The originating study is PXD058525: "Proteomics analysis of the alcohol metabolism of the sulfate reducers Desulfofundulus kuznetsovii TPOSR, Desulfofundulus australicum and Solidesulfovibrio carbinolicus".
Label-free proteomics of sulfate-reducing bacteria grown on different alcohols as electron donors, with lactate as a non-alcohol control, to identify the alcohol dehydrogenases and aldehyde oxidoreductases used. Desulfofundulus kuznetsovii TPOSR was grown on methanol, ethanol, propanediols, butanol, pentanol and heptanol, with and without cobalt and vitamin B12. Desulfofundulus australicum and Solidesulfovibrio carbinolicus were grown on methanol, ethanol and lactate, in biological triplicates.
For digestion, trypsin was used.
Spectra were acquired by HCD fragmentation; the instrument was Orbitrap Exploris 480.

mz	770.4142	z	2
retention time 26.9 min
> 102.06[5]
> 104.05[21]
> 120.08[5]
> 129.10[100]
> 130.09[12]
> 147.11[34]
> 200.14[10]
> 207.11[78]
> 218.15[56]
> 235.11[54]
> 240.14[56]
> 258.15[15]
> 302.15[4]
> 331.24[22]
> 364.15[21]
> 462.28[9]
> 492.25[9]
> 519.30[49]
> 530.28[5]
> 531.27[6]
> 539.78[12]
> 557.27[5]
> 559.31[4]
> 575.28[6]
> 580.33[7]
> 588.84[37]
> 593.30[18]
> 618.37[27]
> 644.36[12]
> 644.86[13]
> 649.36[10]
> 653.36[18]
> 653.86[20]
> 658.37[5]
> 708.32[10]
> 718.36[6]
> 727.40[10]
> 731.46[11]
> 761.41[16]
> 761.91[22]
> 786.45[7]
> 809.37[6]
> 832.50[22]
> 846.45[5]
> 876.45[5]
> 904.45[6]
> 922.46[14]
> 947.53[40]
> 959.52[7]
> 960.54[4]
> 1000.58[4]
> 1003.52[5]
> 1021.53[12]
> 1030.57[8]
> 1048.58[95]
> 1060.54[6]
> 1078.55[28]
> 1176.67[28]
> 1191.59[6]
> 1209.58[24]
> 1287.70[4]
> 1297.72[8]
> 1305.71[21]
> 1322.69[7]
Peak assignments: 147.11 y1, 218.15 y2, 331.24 y3, 462.28 y4, 519.30 y5, 618.37 y6, 731.46 y7, 832.50 y8, 947.53 y9, 1048.58 y10, 1176.67 y11, 588.84 y11++, 1305.71 y12, 653.36 y12++, 235.11 b2, 364.15 b3, 492.25 b4, 593.30 b5, 708.32 b6, 809.37 b7, 922.46 b8, 1021.53 b9, 1078.55 b10, 539.78 b10++, 1209.58 b11, 129.10 y1-H2O, 130.09 y1-NH3, 200.14 y2-H2O, 1030.57 y10-H2O, 1287.70 y12-H2O, 644.36 y12-H2O++, 575.28 b5-H2O, 904.45 b8-H2O, 1003.52 b9-H2O, 1060.54 b10-H2O, 207.11 a2, 761.41 parent-H2O++, 240.14 int EK-H2O, 258.15 int EK, 302.15 int GMI, 102.06 immonium E, 104.05 immonium M, 120.08 immonium F, 644.86 y12-H2O++ 13C, 653.86 y12++ 13C, 761.91 parent-H2O++ 13C
Candidates: {"SFEKTDTLVGMIAK": "99%"}
Mods: none
Chemical formula: C68H114N16O22S
Theoretical neutral mass: 1538.8014 Da
Mass error: +8.1 ppm
Matched intensity: 91%
Backbone bonds with an ion: 12 of 13
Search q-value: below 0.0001
Residues whose order the peaks leave open: S1-F2